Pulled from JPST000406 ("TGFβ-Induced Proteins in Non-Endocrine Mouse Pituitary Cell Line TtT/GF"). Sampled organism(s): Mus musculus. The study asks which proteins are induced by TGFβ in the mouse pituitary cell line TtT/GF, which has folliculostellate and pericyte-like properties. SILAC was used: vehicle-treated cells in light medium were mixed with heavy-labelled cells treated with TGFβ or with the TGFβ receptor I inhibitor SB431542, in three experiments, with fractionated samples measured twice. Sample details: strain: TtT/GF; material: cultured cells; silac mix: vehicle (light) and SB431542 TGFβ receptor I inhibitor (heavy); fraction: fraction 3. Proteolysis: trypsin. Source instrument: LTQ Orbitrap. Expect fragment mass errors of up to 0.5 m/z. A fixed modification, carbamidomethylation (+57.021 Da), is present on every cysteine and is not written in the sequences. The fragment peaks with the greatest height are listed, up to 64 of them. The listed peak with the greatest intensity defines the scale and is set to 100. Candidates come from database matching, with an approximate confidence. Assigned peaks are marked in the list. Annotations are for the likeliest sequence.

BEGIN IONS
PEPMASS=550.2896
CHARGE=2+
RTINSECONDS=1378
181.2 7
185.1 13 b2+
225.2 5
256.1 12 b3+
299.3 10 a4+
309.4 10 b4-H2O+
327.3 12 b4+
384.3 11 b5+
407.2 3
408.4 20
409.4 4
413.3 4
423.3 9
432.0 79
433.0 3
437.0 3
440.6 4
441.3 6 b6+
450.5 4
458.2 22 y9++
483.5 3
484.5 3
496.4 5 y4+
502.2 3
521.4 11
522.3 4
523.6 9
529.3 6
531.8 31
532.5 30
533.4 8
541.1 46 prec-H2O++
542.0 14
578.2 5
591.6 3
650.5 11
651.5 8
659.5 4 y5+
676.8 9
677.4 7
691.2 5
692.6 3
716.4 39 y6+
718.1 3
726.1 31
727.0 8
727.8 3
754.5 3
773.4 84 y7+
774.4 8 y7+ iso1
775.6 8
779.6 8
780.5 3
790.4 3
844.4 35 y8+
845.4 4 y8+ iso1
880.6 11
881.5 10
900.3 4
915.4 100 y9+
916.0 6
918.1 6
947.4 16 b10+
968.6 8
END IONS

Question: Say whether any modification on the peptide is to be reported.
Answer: Yes, the peptide is modified: a heavy SILAC label on K11.

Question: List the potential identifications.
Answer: ALAAGGYDVEK[Label:13C(6)]
Confidence in the match: near certain

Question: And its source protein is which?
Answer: Histone H1.5 (H1-5, P43276), residues 65 to 75 (shared; other genes: 1).

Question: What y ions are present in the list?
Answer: y4, y5, y6, y7, y8 and y9.

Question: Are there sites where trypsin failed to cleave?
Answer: Zero.